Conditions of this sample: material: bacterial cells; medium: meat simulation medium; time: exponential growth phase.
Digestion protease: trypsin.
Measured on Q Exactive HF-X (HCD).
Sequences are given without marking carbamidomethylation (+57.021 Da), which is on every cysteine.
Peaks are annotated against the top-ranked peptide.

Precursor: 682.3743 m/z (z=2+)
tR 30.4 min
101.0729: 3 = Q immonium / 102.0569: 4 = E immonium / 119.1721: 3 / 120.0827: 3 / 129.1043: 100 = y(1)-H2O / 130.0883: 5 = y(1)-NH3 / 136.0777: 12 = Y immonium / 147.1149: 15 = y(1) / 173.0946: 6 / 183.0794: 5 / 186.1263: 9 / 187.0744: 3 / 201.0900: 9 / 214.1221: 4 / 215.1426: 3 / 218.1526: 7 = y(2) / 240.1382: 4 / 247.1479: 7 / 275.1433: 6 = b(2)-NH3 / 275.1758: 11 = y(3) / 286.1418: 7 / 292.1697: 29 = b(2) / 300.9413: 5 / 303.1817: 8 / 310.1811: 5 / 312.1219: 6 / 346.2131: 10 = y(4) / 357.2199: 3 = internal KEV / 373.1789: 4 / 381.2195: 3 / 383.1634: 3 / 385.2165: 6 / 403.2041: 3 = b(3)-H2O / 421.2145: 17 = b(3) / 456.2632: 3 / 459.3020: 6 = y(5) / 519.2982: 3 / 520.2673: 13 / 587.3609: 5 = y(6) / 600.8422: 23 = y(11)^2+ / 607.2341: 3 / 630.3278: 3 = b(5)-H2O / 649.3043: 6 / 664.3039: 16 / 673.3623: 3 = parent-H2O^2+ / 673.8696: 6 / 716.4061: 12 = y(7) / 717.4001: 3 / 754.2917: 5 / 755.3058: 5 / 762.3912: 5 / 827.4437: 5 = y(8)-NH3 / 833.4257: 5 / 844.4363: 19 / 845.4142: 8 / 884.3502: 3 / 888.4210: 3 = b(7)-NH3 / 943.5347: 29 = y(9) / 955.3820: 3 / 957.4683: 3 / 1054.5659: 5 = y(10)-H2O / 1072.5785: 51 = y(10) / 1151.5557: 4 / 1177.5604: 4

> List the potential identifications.
YKEVQEQLAGAK
Chance of being right: 99%